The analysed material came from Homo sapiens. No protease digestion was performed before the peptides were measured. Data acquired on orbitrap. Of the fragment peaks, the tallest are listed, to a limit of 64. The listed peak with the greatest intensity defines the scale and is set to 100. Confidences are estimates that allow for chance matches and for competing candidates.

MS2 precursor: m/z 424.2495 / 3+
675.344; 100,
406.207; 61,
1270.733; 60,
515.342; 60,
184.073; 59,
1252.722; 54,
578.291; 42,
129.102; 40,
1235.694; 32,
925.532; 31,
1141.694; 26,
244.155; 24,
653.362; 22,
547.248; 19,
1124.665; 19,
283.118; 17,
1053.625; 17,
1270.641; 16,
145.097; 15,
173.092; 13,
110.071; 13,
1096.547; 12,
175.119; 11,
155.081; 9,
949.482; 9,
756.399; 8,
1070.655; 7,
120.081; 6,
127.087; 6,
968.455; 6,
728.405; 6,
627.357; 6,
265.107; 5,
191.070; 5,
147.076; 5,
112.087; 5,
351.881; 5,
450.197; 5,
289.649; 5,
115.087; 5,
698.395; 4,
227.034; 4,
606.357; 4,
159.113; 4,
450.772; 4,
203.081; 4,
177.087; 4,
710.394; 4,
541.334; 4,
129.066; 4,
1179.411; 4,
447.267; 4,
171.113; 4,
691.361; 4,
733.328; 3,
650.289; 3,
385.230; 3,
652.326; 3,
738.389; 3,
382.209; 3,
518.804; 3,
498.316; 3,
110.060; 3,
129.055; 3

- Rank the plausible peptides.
  EAKARAEIRAR (0.99)

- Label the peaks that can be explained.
  y1: 175.119
y4: 515.342
y9: 1070.655
y10: 1141.694
b6: 627.357
b7: 756.399
y3-NH3: 385.230
y4-NH3: 498.316
y6-NH3: 698.395
y8-NH3: 925.532
y9-NH3: 1053.625
y10-NH3: 1124.665
b4-H2O: 382.209
b7-H2O: 738.389
a2: 173.092
a7: 728.405
prec: 1270.733
imm R-NH3: 112.087

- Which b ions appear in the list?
  b6 and b7.